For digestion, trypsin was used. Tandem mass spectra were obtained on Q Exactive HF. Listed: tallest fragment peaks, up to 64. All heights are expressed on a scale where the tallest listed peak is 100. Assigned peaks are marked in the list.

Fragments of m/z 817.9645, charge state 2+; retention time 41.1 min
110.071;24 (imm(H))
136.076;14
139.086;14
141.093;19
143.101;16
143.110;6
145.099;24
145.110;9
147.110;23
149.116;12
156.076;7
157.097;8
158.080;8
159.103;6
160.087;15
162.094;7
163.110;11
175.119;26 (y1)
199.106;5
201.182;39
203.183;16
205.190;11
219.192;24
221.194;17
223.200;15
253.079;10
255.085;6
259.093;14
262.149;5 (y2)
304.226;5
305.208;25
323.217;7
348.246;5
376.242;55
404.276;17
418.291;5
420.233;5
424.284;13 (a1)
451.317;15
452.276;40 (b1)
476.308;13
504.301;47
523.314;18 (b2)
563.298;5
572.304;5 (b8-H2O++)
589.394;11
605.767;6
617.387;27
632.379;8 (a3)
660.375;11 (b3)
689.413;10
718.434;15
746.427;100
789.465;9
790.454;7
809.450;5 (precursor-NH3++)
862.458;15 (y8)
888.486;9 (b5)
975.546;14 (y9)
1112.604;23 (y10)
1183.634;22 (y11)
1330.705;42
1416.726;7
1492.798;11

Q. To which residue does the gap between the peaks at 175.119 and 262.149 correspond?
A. Measured gap 87.030 versus residue mass 87.032: a match to serine (S).

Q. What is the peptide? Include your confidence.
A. [iTRAQ8plex]-FAHLDATTVLSR
Estimated confidence: confident, 99%

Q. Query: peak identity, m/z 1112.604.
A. m/z 1112.604, ion y10, the last 10 residues (HLDATTVLSR), charge 1+.

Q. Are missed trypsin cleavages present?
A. Zero missed sites.

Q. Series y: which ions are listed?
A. y1, y2, y8, y9, y10 and y11.